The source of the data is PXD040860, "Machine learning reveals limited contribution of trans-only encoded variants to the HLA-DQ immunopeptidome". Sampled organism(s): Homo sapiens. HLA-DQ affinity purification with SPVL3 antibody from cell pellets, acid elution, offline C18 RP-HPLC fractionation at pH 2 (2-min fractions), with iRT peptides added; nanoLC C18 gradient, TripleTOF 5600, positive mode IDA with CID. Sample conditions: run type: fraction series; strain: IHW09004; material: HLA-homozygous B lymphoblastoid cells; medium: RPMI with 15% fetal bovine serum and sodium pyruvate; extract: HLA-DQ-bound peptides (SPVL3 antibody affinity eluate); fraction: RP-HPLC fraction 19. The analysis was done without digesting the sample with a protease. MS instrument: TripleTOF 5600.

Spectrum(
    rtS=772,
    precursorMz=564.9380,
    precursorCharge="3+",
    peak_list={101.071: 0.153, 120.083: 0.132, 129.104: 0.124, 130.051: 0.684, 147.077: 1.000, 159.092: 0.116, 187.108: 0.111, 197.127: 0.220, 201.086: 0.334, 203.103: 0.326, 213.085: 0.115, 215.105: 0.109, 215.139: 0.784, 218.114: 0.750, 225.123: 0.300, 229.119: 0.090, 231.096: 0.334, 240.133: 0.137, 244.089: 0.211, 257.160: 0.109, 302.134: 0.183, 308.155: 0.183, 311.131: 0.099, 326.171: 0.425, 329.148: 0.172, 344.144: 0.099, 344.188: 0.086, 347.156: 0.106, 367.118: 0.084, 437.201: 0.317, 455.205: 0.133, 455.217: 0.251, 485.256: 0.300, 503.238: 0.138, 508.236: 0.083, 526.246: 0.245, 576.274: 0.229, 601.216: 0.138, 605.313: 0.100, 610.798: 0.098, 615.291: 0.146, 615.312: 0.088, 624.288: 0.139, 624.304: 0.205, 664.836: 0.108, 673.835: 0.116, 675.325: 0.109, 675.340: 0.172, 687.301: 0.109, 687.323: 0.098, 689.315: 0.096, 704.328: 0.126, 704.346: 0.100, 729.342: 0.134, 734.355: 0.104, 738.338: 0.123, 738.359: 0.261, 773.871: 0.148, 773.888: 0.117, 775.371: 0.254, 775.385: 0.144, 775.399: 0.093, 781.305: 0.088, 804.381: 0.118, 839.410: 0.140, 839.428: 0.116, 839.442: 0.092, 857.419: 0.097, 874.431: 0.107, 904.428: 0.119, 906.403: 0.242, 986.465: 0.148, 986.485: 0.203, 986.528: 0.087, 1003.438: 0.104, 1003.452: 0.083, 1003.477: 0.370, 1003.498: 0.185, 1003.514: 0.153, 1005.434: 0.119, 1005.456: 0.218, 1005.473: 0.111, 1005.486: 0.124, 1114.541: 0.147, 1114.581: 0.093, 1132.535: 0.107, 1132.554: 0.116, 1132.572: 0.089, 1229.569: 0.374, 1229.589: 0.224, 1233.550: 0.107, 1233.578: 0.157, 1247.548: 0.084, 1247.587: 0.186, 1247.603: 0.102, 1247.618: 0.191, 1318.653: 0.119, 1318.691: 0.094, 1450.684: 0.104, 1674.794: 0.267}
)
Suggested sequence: ELTEAQKGFQDVEAQ
Estimated probability: 0.99
Chemical formula: C72H113N19O28
Theoretical neutral mass: 1691.8002 Da
Precursor mass error: -4.8 ppm
Bond coverage: 9 of 14
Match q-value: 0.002
Protein match: Bone marrow stromal antigen 2 (BST2, Q10589)
Position in protein: 73-87
Measured neutral mass: 1691.792 Da
Order not shown by the fragments: E1-L2, A5-F9
Matched peaks: 147.077 (y1 +Q); 218.114 (y2 +A); 347.156 (y3 +E); 689.315 (y6 +QDV); 610.798 (y11^2); 675.325 (y12^2 +E); 1450.684 (y13 +T); 344.188 (b3 +ELT); 1132.572 (b10); 1247.587 (b11 +D); 624.304 (b11^2); 673.835 (b12^2 +V); 738.359 (b13^2 +E); 773.871 (b14^2 +A); 130.051 (y1-NH3); 201.086 (y2-NH3); 329.148 (y3-H2O); 1003.477 (y9-H2O); 1132.535 (y10-NH3); 225.123 (b2-H2O); 326.171 (b3-H2O); 455.217 (b4-H2O); 526.246 (b5-H2O); 839.428 (b8-H2O); 986.485 (b9-H2O); 1114.541 (b10-H2O); 1229.589 (b11-H2O); 615.291 (b11-H2O^2); 664.836 (b12-H2O^2); 729.342 (b13-H2O^2); 215.139 (a2); 187.108 (internal DV-CO); 203.103 (internal TE-CO); 215.105 (internal DV); 229.119 (internal VE); 231.096 (internal TE); 257.160 (internal QK); 302.134 (internal TEA); 344.144 (internal DVE); 101.071 (imm Q); 120.083 (imm F)